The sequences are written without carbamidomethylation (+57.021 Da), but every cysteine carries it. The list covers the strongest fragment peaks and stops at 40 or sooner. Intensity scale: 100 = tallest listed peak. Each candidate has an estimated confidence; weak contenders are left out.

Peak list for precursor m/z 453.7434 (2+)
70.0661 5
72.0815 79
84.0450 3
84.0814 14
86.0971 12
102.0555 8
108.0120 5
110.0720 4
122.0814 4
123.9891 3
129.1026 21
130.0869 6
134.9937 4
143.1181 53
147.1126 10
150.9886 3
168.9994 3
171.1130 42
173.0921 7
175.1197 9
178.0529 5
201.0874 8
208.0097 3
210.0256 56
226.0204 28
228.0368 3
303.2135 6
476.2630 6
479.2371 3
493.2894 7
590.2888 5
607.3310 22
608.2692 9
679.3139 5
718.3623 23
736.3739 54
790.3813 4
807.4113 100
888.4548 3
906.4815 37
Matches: {"VAENW(+3.99)RK": "90%"}
PTMs: oxidation to kynurenine on W5 | Calculated monoisotopic mass: 905.4719 Da | Matched intensity: 75% | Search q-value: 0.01 | Protein match: Large ribosomal subunit protein eL32 (RPL32, P38061) | Taxon: Saccharomyces cerevisiae | Stretches of unproven order: none
What each peak is:
807.41 → y6
72.08 → imm(V)
736.37 → y5
143.12 → a2
171.11 → b2
906.48 → precursor
718.36 → y5-H2O
607.33 → y4
129.10 → y1-H2O
84.08 → imm(K-NH3)
147.11 → y1
102.06 → imm(E)
201.09 → int(AE)
173.09 → int(AE-CO)
493.29 → y3
303.21 → y2
130.09 → y1-NH3
476.26 → y3-NH3
790.38 → y6-NH3
84.05 → imm(E-H2O)

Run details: The study's record names Chlamydomonas reinhardtii and Saccharomyces cerevisiae. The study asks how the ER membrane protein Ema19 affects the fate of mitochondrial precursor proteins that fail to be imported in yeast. Experimental condition: material: cell lysate; medium: full medium with 2% glucose; extract: GFP-Trap co-immunoprecipitation, on-bead tryptic digest. Protease used: trypsin. Mass spectrometer: Q Exactive HF. Fragments with a clear isotope pattern were recalculated as singly charged ions.